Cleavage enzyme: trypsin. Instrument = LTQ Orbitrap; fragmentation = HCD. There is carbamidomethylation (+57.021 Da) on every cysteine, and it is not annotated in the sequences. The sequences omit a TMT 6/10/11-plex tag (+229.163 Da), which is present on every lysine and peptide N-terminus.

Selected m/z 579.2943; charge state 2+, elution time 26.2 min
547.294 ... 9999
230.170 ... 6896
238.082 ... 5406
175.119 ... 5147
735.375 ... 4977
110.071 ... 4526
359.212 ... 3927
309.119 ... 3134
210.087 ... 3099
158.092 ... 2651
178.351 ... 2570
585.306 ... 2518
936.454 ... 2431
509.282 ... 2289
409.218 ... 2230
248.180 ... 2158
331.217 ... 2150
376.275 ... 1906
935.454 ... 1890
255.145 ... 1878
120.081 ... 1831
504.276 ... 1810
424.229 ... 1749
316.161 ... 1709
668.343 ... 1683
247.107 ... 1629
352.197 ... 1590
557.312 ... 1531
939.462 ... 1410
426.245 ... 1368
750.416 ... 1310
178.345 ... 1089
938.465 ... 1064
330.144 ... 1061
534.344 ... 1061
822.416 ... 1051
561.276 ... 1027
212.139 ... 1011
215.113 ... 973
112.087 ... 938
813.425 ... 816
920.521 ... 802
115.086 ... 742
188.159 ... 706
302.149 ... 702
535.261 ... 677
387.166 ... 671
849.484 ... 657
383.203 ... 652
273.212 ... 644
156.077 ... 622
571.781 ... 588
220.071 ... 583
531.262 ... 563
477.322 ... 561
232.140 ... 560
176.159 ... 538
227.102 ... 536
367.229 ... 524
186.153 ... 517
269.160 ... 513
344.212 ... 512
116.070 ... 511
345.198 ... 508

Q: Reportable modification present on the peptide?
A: Yes, it carries oxidation on M4.

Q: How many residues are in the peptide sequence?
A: It has 8 residues.

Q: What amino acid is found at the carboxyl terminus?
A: R, arginine.

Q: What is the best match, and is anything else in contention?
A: {"EPEM(ox)PGPR": "95%"}

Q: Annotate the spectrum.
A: 112.09: imm R-NH3 | 158.09: y1-NH3 | 175.12: y1 | 230.17: tag ion | 255.15: y2-NH3 | 331.22: a1 | 359.21: b1 | 409.22: y4-NH3 | 426.25: y4 | 509.28: y5-CH4SO | 547.29: precursor-CH4SO++ | 557.31: a3 | 585.31: b3 | 668.34: b4-CH4SO | 735.38: y7-CH4SO | 822.42: b6-CH4SO

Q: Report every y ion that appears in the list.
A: y1 and y4.

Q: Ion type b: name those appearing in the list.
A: b1 and b3.